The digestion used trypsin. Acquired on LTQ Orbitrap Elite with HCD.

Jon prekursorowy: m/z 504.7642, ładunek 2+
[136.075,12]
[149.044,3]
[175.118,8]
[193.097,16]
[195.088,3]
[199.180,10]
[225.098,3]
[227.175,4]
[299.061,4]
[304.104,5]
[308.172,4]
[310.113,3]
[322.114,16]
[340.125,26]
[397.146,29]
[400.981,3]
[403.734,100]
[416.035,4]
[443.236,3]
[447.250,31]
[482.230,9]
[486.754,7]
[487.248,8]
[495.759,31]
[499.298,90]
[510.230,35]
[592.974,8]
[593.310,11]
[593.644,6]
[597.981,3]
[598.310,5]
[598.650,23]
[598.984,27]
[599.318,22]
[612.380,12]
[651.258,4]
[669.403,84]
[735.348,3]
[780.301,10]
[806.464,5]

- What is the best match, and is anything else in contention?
  DSHGIPQVR - 0.99

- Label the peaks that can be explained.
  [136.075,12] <?>
[149.044,3] <?>
[175.118,8] <y1>
[193.097,16] <?>
[195.088,3] <int(HG)>
[199.180,10] <?>
[225.098,3] <int(SH)>
[227.175,4] <?>
[299.061,4] <?>
[304.104,5] <?>
[308.172,4] <int(HGI)>
[310.113,3] <?>
[322.114,16] <b3-H2O>
[340.125,26] <b3>
[397.146,29] <b4>
[400.981,3] <?>
[403.734,100] <y7(2+)>
[416.035,4] <?>
[443.236,3] <?>
[447.250,31] <y8(2+)>
[482.230,9] <?>
[486.754,7] <?>
[487.248,8] <?>
[495.759,31] <prec-H2O(2+)>
[499.298,90] <y4>
[510.230,35] <b5>
[592.974,8] <?>
[593.310,11] <?>
[593.644,6] <?>
[597.981,3] <?>
[598.310,5] <?>
[598.650,23] <?>
[598.984,27] <?>
[599.318,22] <?>
[612.380,12] <y5>
[651.258,4] <?>
[669.403,84] <y6>
[735.348,3] <b7>
[780.301,10] <?>
[806.464,5] <y7>

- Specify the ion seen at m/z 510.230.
  Peak m/z 510.230 -> b5: the first 5 residues (DSHGI), charge 1+.

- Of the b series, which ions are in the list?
  b3, b4, b5 and b7.

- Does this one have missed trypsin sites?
  Count: 0.